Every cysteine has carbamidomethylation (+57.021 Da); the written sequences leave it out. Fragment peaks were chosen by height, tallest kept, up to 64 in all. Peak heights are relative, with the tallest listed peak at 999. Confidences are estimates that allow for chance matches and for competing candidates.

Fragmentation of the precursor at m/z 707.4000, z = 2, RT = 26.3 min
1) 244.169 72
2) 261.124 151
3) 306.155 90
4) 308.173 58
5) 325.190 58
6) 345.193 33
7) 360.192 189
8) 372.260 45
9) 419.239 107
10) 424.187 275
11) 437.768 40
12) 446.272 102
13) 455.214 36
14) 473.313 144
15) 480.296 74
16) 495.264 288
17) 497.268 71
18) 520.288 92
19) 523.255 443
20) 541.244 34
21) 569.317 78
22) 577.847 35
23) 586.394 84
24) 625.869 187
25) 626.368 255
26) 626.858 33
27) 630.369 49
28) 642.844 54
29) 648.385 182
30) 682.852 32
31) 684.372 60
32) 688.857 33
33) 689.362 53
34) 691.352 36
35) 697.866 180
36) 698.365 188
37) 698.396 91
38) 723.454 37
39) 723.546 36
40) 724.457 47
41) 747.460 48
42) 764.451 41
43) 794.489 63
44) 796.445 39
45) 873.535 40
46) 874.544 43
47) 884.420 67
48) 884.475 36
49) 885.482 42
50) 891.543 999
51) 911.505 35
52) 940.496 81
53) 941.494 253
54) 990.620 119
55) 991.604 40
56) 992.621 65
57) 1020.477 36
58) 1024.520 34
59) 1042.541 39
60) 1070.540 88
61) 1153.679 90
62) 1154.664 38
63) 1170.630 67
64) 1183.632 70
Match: YPYVPAHITKPK
Estimated confidence: 0.99
Elemental formula: C69H104N16O16
Precursor error: +2.7 ppm
Intensity explained: 71%
Cleavages seen: 10 of 11
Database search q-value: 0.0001
Neutral mass: 1412.785 Da
Residues whose order the peaks leave open: P11-K12
Fragment assignments: [(244.169, "y2"), (261.124, "b2"), (306.155, "internal PAH"), (360.192, "internal PYV"), (372.260, "y3"), (419.239, "internal PAHI"), (424.187, "b3"), (437.768, "y8-NH3++"), (446.272, "y8++"), (473.313, "y4"), (480.296, "internal HITK"), (495.264, "a4"), (520.288, "internal PAHIT"), (523.255, "b4"), (586.394, "y5"), (625.869, "y11++"), (626.368, "y11++ isotope"), (648.385, "internal PAHITK"), (691.352, "b6"), (698.396, "prec-H2O++"), (723.454, "y6"), (794.489, "y7"), (873.535, "y8-H2O"), (874.544, "y8-H2O isotope"), (891.543, "y8"), (941.494, "b8"), (990.620, "y9"), (1024.520, "b9-H2O"), (1042.541, "b9"), (1153.679, "y10"), (1170.630, "b10")]

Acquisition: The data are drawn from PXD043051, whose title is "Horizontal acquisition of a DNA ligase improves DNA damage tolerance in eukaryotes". Sample origin: Adineta vaga. Sample conditions: material: whole animal soluble protein extract. Proteins were cut into peptides with trypsin. The peptides were measured on timsTOF Pro.